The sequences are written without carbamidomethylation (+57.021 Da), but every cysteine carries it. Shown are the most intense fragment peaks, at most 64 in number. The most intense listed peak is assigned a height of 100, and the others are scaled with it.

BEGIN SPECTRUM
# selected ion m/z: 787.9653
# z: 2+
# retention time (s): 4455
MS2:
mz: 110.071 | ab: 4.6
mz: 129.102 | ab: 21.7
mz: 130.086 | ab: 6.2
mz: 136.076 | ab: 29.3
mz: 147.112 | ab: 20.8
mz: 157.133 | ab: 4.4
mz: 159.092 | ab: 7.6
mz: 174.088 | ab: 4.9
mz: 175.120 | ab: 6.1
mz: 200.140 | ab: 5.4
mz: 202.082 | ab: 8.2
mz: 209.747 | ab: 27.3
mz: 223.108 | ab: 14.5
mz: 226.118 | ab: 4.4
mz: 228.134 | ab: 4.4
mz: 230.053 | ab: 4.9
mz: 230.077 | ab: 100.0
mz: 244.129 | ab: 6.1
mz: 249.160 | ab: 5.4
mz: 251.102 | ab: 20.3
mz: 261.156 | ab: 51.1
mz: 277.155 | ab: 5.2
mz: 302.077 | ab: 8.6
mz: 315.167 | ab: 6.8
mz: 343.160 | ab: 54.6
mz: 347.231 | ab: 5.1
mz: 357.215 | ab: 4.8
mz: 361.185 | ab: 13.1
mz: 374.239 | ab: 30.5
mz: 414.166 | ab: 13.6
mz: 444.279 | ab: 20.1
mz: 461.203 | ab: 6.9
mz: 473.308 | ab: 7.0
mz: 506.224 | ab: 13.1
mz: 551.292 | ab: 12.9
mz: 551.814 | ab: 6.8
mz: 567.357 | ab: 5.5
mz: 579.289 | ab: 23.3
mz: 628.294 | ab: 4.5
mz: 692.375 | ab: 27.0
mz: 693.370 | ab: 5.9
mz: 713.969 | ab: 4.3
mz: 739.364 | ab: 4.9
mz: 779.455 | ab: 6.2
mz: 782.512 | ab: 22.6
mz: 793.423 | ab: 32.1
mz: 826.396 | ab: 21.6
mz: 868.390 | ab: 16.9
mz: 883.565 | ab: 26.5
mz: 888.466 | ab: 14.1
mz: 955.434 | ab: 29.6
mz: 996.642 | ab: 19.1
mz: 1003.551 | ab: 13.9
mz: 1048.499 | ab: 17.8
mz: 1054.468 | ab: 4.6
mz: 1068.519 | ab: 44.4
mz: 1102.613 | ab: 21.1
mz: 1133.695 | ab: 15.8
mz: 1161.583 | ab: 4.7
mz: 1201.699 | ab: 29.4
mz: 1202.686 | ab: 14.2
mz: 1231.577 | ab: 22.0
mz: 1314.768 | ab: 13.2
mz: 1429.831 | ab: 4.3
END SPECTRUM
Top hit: ALEQHLTPIVVINK - confident, 99%
Modifications: none; Molecular formula: C72H123N19O20; Calculated mass: 1573.9192 Da; Bond coverage: 9 of 13; Observed mass: 1573.916 Da
Peak labels:
m/z 261.156: y2
m/z 793.423: b7
m/z 374.239: y3
m/z 1201.699: b11
m/z 692.375: b6
m/z 883.565: y8
m/z 579.289: b5
m/z 782.512: y7
m/z 129.102: y1-H2O
m/z 1102.613: b10
m/z 147.112: y1
m/z 996.642: y9
m/z 1133.695: y10
m/z 1003.551: b9
m/z 1314.768: b12
m/z 551.292: a5
m/z 473.308: y4
m/z 551.814: b10++
m/z 130.086: y1-NH3
m/z 779.455: parent-NH3++
m/z 244.129: y2-NH3
m/z 567.357: y10++
m/z 357.215: y3-NH3
m/z 110.071: imm. H
m/z 157.133: a2
Looks chimeric with: DNLYLESNDYSIK (2+), giving b2 230.077, b3 343.160, y3 347.231, b4 506.224, y6 739.364, y7 826.396, y8 955.434, y9 1068.519, y10 1231.577

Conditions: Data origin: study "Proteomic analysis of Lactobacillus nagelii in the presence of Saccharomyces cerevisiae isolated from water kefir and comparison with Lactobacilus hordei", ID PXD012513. Sample details: organism: Liquorilactobacillus hordei; strain: TMW 1.1822; material: whole culture cells; treatment: none (single culture); time: 10 hour; medium: water kefir medium. Digestion protease: trypsin. How were the spectra acquired? On Q Exactive HF, using HCD.